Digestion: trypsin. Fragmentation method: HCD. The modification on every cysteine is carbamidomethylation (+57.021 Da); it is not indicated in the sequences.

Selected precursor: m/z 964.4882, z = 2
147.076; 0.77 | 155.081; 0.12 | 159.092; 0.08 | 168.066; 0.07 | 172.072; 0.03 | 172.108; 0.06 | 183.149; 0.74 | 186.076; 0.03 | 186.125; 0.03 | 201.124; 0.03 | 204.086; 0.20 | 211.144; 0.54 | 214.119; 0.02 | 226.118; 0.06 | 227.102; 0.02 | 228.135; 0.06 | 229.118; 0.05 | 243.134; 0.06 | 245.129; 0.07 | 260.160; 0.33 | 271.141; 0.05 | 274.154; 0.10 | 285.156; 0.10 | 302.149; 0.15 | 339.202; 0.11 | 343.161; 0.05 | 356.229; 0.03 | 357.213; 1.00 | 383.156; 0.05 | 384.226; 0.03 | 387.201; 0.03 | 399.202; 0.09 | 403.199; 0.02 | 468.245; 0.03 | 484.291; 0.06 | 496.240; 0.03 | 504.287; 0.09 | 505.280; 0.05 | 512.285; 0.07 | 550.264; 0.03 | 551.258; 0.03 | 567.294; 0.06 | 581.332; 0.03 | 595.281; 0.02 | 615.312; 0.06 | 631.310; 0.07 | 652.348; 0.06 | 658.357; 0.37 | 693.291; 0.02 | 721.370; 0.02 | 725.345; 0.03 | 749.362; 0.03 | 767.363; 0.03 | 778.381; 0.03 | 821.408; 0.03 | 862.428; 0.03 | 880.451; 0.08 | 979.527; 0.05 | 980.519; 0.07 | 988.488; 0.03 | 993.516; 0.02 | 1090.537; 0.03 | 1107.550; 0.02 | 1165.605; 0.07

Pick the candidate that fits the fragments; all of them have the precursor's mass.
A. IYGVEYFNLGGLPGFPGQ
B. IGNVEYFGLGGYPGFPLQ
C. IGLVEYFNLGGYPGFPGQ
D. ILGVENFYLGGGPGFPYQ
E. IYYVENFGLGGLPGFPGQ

IGNVEYFGLGGYPGFPLQ, labeled B.

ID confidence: 90%
Assigned peaks: 357.213 -> y3+; 147.076 -> y1+; 183.149 -> internal PL-CO; 211.144 -> internal PL; 658.357 -> y6+; 260.160 -> y2+; 302.149 -> internal PGF; 155.081 -> internal PG; 339.202 -> y3-H2O+; 285.156 -> b3+; 399.202 -> internal PGFP; 504.287 -> y4+; 512.285 -> internal PGFPL; 245.129 -> internal FP; 228.135 -> internal GLG; 243.134 -> y2-NH3+; 271.141 -> internal GNV; 343.161 -> internal NVE; 229.118 -> internal VE; 356.229 -> a4+; 201.124 -> internal VE-CO; 186.125 -> internal NV-CO; 496.240 -> b5-NH3+; 172.072 -> internal GN; 384.226 -> b4+; 214.119 -> internal NV; 993.516 -> b9+; 1107.550 -> b11+